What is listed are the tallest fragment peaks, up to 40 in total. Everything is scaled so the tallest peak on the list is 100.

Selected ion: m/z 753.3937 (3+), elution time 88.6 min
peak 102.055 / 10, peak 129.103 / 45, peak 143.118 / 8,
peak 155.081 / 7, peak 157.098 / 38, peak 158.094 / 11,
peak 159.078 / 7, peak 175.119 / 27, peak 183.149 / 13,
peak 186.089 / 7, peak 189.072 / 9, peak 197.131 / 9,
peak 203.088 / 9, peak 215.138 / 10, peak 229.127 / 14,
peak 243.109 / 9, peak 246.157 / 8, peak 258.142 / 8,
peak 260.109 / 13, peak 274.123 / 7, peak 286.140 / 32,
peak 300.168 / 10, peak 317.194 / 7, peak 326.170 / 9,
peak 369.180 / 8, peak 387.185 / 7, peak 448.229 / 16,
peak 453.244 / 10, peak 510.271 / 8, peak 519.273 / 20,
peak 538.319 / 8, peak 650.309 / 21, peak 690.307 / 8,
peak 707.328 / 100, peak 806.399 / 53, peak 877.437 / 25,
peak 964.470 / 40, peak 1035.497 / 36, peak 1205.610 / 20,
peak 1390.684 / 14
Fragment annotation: y1 +R at 175.12; y2 +A at 246.16; y3 +A at 317.19; y4 +M at 448.23; y5 +A at 519.27; y6 +M at 650.31; y7 +G at 707.33; y8 +V at 806.40; y9 +A at 877.44; y10 +S at 964.47; y11 +A at 1035.50; y13 +GL at 1205.61; y15 +GQ at 1390.68; b2 +GV at 157.10; b3 +E at 286.14; y1-NH3 at 158.09; y2-NH3 at 229.13; y3-NH3 at 300.17; y7-NH3 at 690.31; a2 at 129.10; a3 at 258.14; internal GP at 155.08; internal TG at 159.08; internal GQ at 186.09; internal IT at 215.14; internal GQG at 243.11; internal AMA at 274.12; internal PLGQG at 453.24; imm. E at 102.06
Plausible peptides:
* GVEITTGPLGQGLASAVGMAMAAR [very strong]
Elemental formula: C95H164N28O31S2
Theoretical neutral mass: 2257.1559 Da
Mass error: +1.5 ppm
Explained intensity: 86%
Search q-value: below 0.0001
Source protein: Transketolase (Cgl1574, Q8NQ65)
Species: Corynebacterium glutamicum
Observed mass: 2257.159 Da

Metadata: Species sampled: Corynebacterium glutamicum ATCC 13032. Conditions of this sample: strain: ATCC 13032; genotype: wild type; material: cells; medium: glucose minimal medium; time: late exponential phase; treatment: regular iron; dose: 36 µM iron. Peptides were generated by digestion with trypsin. Recorded on TripleTOF 6600.